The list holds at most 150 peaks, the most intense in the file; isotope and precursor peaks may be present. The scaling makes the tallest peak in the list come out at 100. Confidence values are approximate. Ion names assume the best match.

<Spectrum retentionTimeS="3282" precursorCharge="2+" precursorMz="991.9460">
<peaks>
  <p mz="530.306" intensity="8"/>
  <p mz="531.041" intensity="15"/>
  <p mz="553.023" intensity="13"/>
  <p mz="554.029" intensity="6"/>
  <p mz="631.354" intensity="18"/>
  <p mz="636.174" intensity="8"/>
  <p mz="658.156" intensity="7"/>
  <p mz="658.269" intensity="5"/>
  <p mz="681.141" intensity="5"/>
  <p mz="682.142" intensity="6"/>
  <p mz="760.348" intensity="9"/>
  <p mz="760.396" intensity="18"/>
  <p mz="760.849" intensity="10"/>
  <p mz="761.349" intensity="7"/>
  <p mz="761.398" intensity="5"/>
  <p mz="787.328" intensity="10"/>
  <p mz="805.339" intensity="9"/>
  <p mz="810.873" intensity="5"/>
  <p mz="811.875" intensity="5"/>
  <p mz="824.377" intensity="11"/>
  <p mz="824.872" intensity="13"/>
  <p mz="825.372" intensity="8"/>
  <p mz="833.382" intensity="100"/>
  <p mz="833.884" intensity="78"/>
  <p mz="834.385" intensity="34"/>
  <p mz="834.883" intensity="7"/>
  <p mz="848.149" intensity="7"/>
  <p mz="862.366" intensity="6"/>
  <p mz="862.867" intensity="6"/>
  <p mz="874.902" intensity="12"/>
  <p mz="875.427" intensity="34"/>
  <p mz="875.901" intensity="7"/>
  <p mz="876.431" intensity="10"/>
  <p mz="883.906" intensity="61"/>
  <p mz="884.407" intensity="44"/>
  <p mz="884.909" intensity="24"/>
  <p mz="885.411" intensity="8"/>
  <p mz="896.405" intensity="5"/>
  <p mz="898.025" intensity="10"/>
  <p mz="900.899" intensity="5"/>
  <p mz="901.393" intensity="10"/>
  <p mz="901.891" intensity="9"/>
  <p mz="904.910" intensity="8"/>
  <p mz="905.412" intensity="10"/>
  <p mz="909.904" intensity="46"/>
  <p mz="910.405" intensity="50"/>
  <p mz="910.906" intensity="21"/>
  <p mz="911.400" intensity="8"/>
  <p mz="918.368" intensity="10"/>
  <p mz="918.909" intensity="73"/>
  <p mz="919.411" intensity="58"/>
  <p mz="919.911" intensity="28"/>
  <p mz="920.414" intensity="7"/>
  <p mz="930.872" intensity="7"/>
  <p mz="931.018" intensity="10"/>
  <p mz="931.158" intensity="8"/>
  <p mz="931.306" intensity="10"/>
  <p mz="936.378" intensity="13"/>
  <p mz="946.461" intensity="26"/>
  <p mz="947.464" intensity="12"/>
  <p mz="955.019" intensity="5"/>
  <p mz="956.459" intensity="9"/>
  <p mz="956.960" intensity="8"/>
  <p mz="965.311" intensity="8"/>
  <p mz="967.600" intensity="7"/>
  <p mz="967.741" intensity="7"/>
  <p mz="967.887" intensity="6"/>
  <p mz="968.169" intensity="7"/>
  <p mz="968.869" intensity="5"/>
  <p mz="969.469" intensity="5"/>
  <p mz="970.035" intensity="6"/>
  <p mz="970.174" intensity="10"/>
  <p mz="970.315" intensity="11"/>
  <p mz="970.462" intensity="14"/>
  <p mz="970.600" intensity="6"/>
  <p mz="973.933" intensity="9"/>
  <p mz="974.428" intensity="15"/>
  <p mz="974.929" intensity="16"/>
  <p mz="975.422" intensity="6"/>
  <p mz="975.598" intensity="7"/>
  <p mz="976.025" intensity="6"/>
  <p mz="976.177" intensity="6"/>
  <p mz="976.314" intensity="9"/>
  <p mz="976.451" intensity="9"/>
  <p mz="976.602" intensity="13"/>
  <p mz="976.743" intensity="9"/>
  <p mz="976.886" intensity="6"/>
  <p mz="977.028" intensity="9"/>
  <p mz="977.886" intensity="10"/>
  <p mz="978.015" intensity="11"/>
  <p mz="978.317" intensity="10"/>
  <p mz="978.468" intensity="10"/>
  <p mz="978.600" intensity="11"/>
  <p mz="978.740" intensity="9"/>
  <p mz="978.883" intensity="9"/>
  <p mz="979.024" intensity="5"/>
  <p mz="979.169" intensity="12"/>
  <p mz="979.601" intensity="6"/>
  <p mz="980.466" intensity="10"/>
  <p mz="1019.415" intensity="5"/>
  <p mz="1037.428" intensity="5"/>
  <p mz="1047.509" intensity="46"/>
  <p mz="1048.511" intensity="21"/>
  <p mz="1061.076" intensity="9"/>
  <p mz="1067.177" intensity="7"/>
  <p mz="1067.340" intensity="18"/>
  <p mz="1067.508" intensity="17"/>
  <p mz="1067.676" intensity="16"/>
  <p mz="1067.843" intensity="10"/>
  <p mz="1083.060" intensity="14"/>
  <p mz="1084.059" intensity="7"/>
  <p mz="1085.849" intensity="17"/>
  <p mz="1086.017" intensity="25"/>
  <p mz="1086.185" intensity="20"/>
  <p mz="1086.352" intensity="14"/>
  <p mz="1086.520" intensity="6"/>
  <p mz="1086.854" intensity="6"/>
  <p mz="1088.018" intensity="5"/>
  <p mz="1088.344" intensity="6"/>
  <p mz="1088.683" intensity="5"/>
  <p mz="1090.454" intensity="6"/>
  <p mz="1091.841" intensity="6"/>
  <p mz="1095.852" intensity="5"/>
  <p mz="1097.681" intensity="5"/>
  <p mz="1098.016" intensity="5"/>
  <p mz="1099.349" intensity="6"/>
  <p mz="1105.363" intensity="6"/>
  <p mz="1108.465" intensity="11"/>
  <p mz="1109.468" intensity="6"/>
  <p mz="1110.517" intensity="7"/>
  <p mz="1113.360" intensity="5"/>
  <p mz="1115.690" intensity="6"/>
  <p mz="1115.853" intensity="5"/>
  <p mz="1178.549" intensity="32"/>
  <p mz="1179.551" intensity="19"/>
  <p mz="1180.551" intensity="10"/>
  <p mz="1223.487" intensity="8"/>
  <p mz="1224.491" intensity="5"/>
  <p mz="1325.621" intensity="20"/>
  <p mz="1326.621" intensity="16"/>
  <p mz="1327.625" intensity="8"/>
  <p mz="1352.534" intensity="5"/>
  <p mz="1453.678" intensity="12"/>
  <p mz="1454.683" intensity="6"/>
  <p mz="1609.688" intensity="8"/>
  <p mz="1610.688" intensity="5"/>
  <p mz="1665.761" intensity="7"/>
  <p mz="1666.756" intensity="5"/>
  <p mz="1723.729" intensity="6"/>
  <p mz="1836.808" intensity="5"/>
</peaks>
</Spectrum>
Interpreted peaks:
y4+	530.31
y5+	631.35
b6+	658.27
y6+	760.40
y6+ isotope	761.40
b7-H2O+	787.33
b7+	805.34
y14-H2O++	824.38
y14-NH3++	824.87
y14-NH3++ isotope	825.37
y14++	833.38
y14++ isotope	833.88
y14++ 2nd isotope	834.39
y14++ 3rd isotope	834.88
b15++	862.37
b15++ isotope	862.87
y15-H2O++	874.90
y7+	875.43
y7+ isotope	876.43
y15++	883.91
y15++ isotope	884.41
y15++ 2nd isotope	884.91
y15++ 3rd isotope	885.41
b16-H2O++	909.90
b16-H2O++ isotope	910.41
b16-H2O++ 2nd isotope	910.91
b16-H2O++ 3rd isotope	911.40
b8-H2O+	918.37
b16++	918.91
b16++ isotope	919.41
b16++ 2nd isotope	919.91
b16++ 3rd isotope	920.41
b8+	936.38
y8+	946.46
y8+ isotope	947.46
b9-H2O+	1019.42
b9+	1037.43
y9+	1047.51
y9+ isotope	1048.51
b10-H2O+	1090.45
b10+	1108.47
b10+ isotope	1109.47
y10+	1178.55
y10+ isotope	1179.55
y10+ 2nd isotope	1180.55
b11+	1223.49
b11+ isotope	1224.49
y11+	1325.62
y11+ isotope	1326.62
y11+ 2nd isotope	1327.63
b12+	1352.53
y12+	1453.68
y12+ isotope	1454.68
b14+	1609.69
b14+ isotope	1610.69
y14+	1665.76
y14+ isotope	1666.76
b15+	1723.73
b16+	1836.81
Candidate peptides: {"SETPDQFMTADETRNLQ": "99%"}
Mods: none
Chemical formula: C81H127N23O33S
Matched intensity: 59%
Observed mass: 1981.877 Da

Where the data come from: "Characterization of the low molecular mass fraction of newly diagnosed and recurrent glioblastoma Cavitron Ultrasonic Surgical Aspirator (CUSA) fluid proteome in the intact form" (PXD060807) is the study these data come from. The sample derives from Homo sapiens. Recorded for this sample: material: CUSA fluid from 5-ALA negative periphery; clinical group: newly diagnosed glioblastoma; extract: <10 kDa filtrate, intact peptides (FASP); pooling: pooled across patients. No digest: the peptides were measured without adding a protease. Spectra were acquired on LTQ Orbitrap Elite.